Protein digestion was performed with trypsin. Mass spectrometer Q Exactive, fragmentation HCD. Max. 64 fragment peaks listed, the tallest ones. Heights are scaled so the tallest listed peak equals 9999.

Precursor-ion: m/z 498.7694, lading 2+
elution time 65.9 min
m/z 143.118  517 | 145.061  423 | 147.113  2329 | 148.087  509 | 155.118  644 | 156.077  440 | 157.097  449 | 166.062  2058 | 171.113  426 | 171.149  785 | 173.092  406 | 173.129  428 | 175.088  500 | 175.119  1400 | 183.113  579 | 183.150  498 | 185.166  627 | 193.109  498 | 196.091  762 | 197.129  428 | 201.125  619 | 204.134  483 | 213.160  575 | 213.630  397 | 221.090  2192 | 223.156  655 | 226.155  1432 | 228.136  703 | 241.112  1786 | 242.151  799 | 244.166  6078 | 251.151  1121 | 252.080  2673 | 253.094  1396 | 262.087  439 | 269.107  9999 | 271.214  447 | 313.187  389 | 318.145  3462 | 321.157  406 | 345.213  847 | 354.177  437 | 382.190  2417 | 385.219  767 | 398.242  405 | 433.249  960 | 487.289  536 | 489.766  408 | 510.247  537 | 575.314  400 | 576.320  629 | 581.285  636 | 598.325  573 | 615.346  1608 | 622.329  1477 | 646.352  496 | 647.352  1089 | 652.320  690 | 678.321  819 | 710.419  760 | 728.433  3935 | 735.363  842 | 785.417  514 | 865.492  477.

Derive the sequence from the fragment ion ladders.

Precursor neutral mass is 995.524 Da (m/z 498.7694, charge state 2+).

Here is the y series, read from the C-terminus and starting from water plus a proton (19.018):
y1 147.113: +128.095 = K
y2 244.166: +97.053 = P
y3 345.213: +101.047 = T
y5 487.289: +142.076 = possibly A + A
y6 615.346: +128.057 = Q
y7 728.433: +113.087 = L/I
y8 865.492: +137.059 = H
Delta (MH+ - last y): 131.04 = M

b ladder, read from the N-terminal end, beginning with a proton (1.007):
b2 269.107: +268.100 = perhaps H + M (order unknown)
b3 382.190: +113.083 = L/I
b4 510.247: +128.057 = Q
b5 581.285: +71.038 = A
b6 652.320: +71.035 = A
Delta (MH+ - H2O - last b): 326.20 = an unresolved gap

Answer: the peptide is MHLQAATPK, with calculated mass 995.522 Da. The masses do not tell L from I, so that choice is not read from the ladders.

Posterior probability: 99%
Ions assigned:
ion	m/z
y1	147.113
internal AT	173.092
internal HL-CO	223.156
y2-H2O	226.155
a2	241.112
internal LQ	242.151
y2	244.166
internal HL	251.151
b2	269.107
internal LQA	313.187
y3	345.213
b3	382.190
y4-H2O	398.242
y8++	433.249
y5	487.289
precursor-H2O++	489.766
b4	510.247
b5	581.285
y6-NH3	598.325
y6	615.346
b6	652.320
y7-H2O	710.419
y7	728.433
b7-H2O	735.363
y8	865.492